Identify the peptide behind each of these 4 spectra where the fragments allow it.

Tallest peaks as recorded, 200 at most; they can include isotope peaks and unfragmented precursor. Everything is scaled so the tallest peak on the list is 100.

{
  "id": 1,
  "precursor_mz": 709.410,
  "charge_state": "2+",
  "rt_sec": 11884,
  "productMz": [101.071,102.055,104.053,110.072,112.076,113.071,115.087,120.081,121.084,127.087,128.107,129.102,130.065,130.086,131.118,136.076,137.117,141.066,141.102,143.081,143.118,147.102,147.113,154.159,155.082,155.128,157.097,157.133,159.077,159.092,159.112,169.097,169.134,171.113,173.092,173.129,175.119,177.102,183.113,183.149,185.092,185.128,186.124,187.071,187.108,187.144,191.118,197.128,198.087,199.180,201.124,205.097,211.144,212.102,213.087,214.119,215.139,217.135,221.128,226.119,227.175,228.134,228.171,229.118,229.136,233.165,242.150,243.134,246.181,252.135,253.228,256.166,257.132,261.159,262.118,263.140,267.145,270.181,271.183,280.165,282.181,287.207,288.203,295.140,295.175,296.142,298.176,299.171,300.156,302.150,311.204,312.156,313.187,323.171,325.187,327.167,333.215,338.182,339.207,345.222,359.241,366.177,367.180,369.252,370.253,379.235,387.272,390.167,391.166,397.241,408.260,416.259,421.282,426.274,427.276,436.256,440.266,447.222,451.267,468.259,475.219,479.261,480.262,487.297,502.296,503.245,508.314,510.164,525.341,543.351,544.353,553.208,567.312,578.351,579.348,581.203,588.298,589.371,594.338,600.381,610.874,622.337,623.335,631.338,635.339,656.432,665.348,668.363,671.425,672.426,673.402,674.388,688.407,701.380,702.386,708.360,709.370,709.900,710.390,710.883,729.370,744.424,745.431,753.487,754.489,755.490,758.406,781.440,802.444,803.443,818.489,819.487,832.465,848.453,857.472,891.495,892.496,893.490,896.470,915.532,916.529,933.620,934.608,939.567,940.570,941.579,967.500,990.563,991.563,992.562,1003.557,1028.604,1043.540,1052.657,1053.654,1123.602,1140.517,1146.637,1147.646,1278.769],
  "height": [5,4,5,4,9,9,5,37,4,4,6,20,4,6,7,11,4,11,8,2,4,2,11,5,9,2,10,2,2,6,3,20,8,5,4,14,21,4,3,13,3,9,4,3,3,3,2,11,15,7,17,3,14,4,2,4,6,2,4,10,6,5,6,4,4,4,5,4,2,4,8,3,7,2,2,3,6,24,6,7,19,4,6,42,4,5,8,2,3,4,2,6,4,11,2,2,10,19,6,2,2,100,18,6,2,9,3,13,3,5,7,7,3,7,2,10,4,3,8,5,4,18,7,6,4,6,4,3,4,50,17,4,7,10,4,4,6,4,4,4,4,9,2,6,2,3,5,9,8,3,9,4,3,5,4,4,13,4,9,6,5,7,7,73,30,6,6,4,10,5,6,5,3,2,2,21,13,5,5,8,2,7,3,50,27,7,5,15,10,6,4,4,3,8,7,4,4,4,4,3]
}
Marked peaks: 147.113 = y1 +K; 246.181 = y2 +V; 333.215 = y3 +S; 543.351 = y5 +PL; 656.432 = y6 +L; 753.487 = y7 +P; 939.567 = y8 +W; 1052.657 = y9 +L; 610.874 = y11^2 +PA; 141.066 = b1 +[Carbamyl]-P; 198.087 = b2 +G; 295.140 = b3 +P; 366.177 = b4 +A; 479.261 = b5 +L; 129.102 = y1-H2O; 130.086 = y1-NH3; 228.171 = y2-H2O; 525.341 = y5-H2O; 857.472 = b8-H2O; 113.071 = a1; 267.145 = a3; 338.182 = a4; 451.267 = a5; 226.119 = internal-GPA; 280.165 = internal-PLS-H2O; 282.181 = internal-PAL; 298.176 = internal-PLS; 421.282 = internal-PLPL; 468.259 = internal-PALW; 508.314 = internal-PLPLS; 159.092 = immonium W; 296.142 = b3 iso1; 367.180 = b4 iso1; 480.262 = b5 iso1; 544.353 = y5 iso1; 754.489 = y7 iso1; 755.490 = y7 iso2; 940.570 = y8 iso1; 941.579 = y8 iso2; 1053.654 = y9 iso1
Plausible peptides:
1. [Carbamyl]-PGPALWPLPLSVK, 0.99

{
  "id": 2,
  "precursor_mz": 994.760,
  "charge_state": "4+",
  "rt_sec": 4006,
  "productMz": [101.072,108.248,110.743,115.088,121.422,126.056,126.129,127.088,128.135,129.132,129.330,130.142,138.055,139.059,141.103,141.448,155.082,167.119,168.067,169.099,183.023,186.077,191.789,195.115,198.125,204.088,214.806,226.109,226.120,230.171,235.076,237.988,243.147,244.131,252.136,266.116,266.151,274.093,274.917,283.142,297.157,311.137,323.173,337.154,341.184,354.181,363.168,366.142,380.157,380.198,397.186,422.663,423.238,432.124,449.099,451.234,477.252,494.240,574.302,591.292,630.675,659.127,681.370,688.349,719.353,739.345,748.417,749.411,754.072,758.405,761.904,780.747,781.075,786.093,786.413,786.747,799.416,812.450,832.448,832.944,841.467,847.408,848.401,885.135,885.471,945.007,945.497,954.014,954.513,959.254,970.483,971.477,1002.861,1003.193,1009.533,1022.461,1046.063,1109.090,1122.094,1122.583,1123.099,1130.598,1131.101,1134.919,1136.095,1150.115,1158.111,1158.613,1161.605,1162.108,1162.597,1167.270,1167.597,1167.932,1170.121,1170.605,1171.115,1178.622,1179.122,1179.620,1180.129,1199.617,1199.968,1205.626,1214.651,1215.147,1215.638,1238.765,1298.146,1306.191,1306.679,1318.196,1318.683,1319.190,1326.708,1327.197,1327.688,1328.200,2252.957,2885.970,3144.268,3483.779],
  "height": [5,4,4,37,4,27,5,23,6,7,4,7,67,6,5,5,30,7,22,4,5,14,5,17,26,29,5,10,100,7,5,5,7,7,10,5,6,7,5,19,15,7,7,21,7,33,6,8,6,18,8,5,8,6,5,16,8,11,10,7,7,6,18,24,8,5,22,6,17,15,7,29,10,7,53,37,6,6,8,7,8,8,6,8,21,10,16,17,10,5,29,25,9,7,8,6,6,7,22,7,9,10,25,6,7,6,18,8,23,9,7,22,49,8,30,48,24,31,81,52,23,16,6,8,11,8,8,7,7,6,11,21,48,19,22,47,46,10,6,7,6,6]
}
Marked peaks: 244.131 = y2 +PQ; 341.184 = y3 +P; 681.370 = y6 +PSR; 812.450 = y15^2; 954.014 = y18^2 +PQ[Deamidated]G; 1130.598 = y22^2; 754.072 = y22^3; 1179.122 = y23^2 +P; 786.413 = y23^3; 1214.651 = y24^2 +A; 1327.197 = y26^2 +PQ; 885.135 = y26^3; 1002.861 = y29^3 +PQQ; 1134.919 = y34^3; 1167.270 = y35^3 +P; 1199.617 = y36^3 +P; 226.120 = b2 +PQ; 283.142 = b3 +G; 380.198 = b4 +P; 477.252 = b5 +P; 574.302 = b6 +P; 799.416 = b9 +PAG; 970.483 = b11 +GN; 323.173 = y3-H2O; 832.448 = y16-NH3^2; 945.007 = y18-H2O^2; 945.497 = y18-NH3^2; 1009.533 = y19-NH3^2; 1122.094 = y22-NH3^2; 1170.121 = y23-H2O^2; 1170.605 = y23-NH3^2; 1205.626 = y24-H2O^2; 1318.196 = y26-H2O^2; 1318.683 = y26-NH3^2; 266.116 = b3-NH3; 363.168 = b4-NH3; 198.125 = a2; 127.088 = internal-GP-CO; 141.103 = internal-PA-CO; 155.082 = internal-GP; 167.119 = internal-PP-CO; 169.099 = internal-PA; 195.115 = internal-PP; 252.136 = internal-GPP; 266.151 = internal-PPA; 297.157 = internal-PQA; 354.181 = internal-PQQ; 397.186 = internal-GNPQ; 451.234 = internal-PQQP; 494.240 = internal-PPAGGN; 101.072 = immonium Q; 786.747 = y23^3 iso1; 832.944 = y16-NH3^2 iso1; 885.471 = y26^3 iso1; 954.513 = y18^2 iso1; 1003.193 = y29^3 iso1; 1131.101 = y22^2 iso1; 1167.597 = y35^3 iso1; 1167.932 = y35^3 iso2; 1171.115 = y23-NH3^2 iso1; 1179.620 = y23^2 iso1; 1180.129 = y23^2 iso2; 1215.147 = y24^2 iso1; 1319.190 = y26-NH3^2 iso1; 1327.688 = y26^2 iso1; 1328.200 = y26^2 iso2
Plausible peptides:
1. PQGPPPPAGGNPQQPQAPPAGQPQ[Deamidated]GPPRPPQGGRPSRPPQ, 0.70
2. PQGPPPPAGGNPQQPQAPPAGQPQGPPRPPQ[Deamidated]GGRPSRPPQ, 0.20

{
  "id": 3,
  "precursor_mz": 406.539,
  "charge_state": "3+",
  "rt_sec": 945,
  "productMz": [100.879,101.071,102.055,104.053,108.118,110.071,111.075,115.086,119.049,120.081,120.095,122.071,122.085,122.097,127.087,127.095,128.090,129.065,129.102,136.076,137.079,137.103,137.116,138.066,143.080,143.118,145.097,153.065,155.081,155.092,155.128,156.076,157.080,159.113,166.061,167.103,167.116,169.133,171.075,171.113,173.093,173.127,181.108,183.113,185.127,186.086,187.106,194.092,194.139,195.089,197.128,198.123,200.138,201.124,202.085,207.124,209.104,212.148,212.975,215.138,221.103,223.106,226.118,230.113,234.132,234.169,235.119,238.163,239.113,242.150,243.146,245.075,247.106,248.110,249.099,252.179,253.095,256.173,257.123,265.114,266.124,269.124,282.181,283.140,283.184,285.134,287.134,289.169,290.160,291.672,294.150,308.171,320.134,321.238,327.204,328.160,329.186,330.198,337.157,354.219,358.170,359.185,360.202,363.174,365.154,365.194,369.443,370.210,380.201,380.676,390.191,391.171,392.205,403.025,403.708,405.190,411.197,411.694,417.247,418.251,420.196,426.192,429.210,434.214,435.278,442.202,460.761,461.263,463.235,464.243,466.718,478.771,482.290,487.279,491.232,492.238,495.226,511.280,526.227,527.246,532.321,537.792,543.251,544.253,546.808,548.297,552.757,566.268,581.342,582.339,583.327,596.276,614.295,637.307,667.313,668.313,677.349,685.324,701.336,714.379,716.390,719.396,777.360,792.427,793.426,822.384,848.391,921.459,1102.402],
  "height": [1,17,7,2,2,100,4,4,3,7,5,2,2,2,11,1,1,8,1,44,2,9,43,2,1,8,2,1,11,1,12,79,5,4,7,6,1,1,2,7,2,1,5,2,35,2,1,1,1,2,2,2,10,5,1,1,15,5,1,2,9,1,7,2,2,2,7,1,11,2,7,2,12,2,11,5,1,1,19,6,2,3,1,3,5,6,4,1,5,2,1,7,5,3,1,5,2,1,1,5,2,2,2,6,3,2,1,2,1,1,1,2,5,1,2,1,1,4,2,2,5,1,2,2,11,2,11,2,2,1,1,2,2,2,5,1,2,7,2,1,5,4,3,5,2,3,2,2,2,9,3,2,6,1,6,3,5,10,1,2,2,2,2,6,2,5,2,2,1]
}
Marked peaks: 156.076 = y1 +H; 257.123 = y2 +T; 129.065 = y2^2; 328.160 = y3 +A; 442.202 = y4 +N; 543.251 = y5 +T; 614.295 = y6 +A; 685.324 = y7 +A; 822.384 = y8 +H; 411.694 = y8^2; 552.757 = y11^2 +GPQ; 171.113 = b2 +IG; 138.066 = y1-H2O; 239.113 = y2-H2O; 526.227 = y5-NH3; 596.276 = y6-H2O; 667.313 = y7-H2O; 466.718 = y9-H2O^2; 544.253 = y11-NH3^2; 294.150 = b6-NH3^2; 143.118 = a2; 269.124 = internal-ATN-H2O; 283.140 = internal-GPQ; 287.134 = internal-ATN; 358.170 = internal-AATN; 363.174 = internal-PQH; 420.196 = internal-GPQH; 434.214 = internal-PQHA; 101.071 = immonium Q; 110.071 = immonium H; 111.075 = immonium H iso1; 157.080 = y1 iso1; 668.313 = y7-H2O iso1
Plausible peptides:
1. IGPQHAATNATH, 0.99

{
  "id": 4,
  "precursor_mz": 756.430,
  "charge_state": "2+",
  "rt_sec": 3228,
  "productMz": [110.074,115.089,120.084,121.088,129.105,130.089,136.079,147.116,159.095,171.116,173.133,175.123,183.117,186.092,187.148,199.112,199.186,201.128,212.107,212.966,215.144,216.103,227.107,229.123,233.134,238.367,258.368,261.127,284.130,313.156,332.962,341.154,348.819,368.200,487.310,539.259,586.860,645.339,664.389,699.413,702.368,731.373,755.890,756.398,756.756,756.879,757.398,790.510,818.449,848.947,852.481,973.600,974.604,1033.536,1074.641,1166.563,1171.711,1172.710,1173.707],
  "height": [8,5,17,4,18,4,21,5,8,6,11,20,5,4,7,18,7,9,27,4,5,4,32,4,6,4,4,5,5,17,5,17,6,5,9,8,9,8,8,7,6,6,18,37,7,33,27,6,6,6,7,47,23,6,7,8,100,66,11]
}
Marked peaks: 973.600 = y7; 1074.641 = y8 +T; 1171.711 = y9 +P; 974.604 = y7 iso1; 1172.710 = y9 iso1; 1173.707 = y9 iso2
Plausible peptides:
1. [Carbamyl]-TVPPTRSRSRRR, 0.90

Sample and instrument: Organism(s): Homo sapiens. Ions fragmented via HCD.